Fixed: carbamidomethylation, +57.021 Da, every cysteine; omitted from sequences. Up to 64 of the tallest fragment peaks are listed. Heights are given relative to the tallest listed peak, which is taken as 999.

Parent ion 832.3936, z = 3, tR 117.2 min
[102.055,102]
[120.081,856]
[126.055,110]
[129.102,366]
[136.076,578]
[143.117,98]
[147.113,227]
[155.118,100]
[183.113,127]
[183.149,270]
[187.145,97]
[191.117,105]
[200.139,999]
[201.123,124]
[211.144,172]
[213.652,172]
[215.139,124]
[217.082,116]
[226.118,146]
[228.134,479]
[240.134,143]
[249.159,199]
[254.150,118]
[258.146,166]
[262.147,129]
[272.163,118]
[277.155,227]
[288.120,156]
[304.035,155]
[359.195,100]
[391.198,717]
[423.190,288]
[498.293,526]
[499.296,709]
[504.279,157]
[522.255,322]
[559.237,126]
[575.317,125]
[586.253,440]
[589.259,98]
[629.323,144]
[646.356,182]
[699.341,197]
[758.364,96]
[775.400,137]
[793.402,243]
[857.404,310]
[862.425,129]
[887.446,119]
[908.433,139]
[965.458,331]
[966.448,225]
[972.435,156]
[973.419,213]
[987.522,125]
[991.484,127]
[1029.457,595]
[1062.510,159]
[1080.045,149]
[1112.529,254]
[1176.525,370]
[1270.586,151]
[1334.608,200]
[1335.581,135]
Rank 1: NLYLAAESEAVSAFGDGTIYM(ox)EK 99%
Formula: C110H167N25O39S
Calculated monoisotopic mass: 2494.1574 Da
Precursor mass error: +0.6 ppm
Bond coverage: 18 of 22
Organism: Helicobacter cinaedi
Measured neutral mass: 2494.159 Da
Order taken from the database: N1-L2, S12-A13, G17-T18, M21-E22
Fragment assignments: 147.113: y1, 423.190: y3, 586.253: y4, 699.341: y5, 857.404: y7, 972.435: y8, 1029.457: y9, 1176.525: y10, 1334.608: y12, 228.134: b2, 391.198: b3, 504.279: b4, 575.317: b5, 646.356: b6, 775.400: b7, 862.425: b8, 991.484: b9, 1062.510: b10, 129.102: y1-H2O, 258.146: y2-H2O, 359.195: y3-CH4SO, 522.255: y4-CH4SO, 908.433: y8-CH4SO, 965.458: y9-CH4SO, 1112.529: y10-CH4SO, 629.323: b6-NH3, 758.364: b7-NH3, 200.139: a2, 187.145: int(TI-CO), 215.139: int(TI), 217.082: int(ES), 249.159: int(LY-CO), 254.150: int(GTI-H2O), 272.163: int(GTI), 277.155: int(LY), 288.120: int(AES), 102.055: imm. E, 120.081: imm. F, 136.076: imm. Y

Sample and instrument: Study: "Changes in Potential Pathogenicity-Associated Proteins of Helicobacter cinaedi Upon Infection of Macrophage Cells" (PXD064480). Source organism: Helicobacter cinaedi CCUG 18818 = ATCC BAA-847. Conditions of this sample: strain: ATCC BAA-847. The peptides result from digestion with trypsin. Analysis was carried out on Q Exactive HF.